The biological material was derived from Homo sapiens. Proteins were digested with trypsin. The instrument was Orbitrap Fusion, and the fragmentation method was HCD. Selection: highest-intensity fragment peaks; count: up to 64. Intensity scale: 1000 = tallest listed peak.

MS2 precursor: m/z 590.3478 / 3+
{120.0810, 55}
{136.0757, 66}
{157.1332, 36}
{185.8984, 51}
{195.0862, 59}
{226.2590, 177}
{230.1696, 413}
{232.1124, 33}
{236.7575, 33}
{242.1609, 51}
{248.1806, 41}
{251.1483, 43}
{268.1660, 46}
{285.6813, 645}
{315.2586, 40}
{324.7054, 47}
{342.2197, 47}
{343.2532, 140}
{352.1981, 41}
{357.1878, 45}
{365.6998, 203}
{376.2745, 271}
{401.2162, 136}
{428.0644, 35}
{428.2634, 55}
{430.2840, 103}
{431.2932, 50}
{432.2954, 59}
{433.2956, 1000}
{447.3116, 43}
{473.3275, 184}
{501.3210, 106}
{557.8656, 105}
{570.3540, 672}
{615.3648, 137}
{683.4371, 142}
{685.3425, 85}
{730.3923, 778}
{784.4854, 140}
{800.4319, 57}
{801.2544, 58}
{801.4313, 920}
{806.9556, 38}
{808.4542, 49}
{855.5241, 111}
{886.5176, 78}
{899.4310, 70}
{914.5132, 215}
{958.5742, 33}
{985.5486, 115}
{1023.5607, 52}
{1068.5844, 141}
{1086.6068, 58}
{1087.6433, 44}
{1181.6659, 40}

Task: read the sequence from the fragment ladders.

Precursor m/z 590.3478, charge 3+, neutral mass 1768.022 Da.

y series (read from the C-terminus; start 19.018, water plus a proton):
y1 376.2745: +357.2567 = K(+229.16)
y2 433.2956: +57.0211 = G
y3 570.3540: +137.0584 = H
y4 683.4371: +113.0831 = L/I
y5 784.4854: +101.0483 = T
y6 855.5241: +71.0387 = A
Step from the final y ion to the whole peptide (MH+): 913.50 = an open gap

b series, read from the N-terminus, beginning at a proton (1.007):
b1 343.2532: +342.2459 = L/I with the terminal +229.16
b2 430.2840: +87.0308 = S
b3 501.3210: +71.0370 = A
b4 615.3648: +114.0438 = N
b5 730.3923: +115.0275 = D
b6 801.4313: +71.0390 = A
b7 914.5132: +113.0819 = L/I
b8 985.5486: +71.0354 = A
b9 1086.6068: +101.0582 = T

(+229.16)-ISANDAIATLHGK(+229.16), calculated mass 1768.025 Da, is the peptide that was matched. Caveat: nothing in these steps tells L from I.

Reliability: high
Peak identities: 376.2745 y1+ | 433.2956 y2+ | 570.3540 y3+ | 285.6813 y3++ | 683.4371 y4+ | 342.2197 y4++ | 784.4854 y5+ | 855.5241 y6+ | 428.2634 y6++ | 343.2532 b1+ | 430.2840 b2+ | 501.3210 b3+ | 615.3648 b4+ | 730.3923 b5+ | 801.4313 b6+ | 914.5132 b7+ | 985.5486 b8+ | 1086.6068 b9+ | 1068.5844 b9-H2O+ | 1181.6659 b10-H2O+ | 315.2586 a1+ | 473.3275 a3+ | 886.5176 a7+ | 195.0862 int. HG | 251.1483 int. LH | 352.1981 int. TLH | 230.1696 tag ion